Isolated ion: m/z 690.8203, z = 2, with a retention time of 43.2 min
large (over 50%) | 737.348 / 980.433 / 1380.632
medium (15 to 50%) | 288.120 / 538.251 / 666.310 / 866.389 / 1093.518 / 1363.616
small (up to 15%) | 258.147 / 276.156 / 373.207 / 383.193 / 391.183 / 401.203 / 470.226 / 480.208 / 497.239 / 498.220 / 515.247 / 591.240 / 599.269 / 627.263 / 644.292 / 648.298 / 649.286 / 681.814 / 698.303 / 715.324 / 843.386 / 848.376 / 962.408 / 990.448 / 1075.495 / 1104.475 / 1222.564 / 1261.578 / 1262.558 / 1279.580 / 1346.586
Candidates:
  TGELNEAQFDEK, probability 99%
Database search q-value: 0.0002
Explained peaks: 258.147 -> y2-H2O, 276.156 -> y2, 288.120 -> b3, 373.207 -> a4, 383.193 -> b4-H2O, 391.183 -> y3, 401.203 -> b4, 497.239 -> b5-H2O, 498.220 -> b5-NH3, 515.247 -> b5, 538.251 -> y4, 627.263 -> b6-NH3, 644.292 -> b6, 648.298 -> y5-H2O, 649.286 -> y5-NH3, 666.310 -> y5, 681.814 -> prec-H2O^2, 698.303 -> b7-NH3, 715.324 -> b7, 737.348 -> y6, 843.386 -> b8, 848.376 -> y7-H2O, 866.389 -> y7, 980.433 -> y8, 990.448 -> b9, 1093.518 -> y9, 1222.564 -> y10, 1261.578 -> y11-H2O, 1262.558 -> y11-NH3, 1279.580 -> y11, 1380.632 -> prec

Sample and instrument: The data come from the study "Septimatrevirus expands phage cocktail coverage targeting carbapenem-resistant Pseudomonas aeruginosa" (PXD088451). Protease for the digest: trypsin. The measurements were made on timsTOF HT.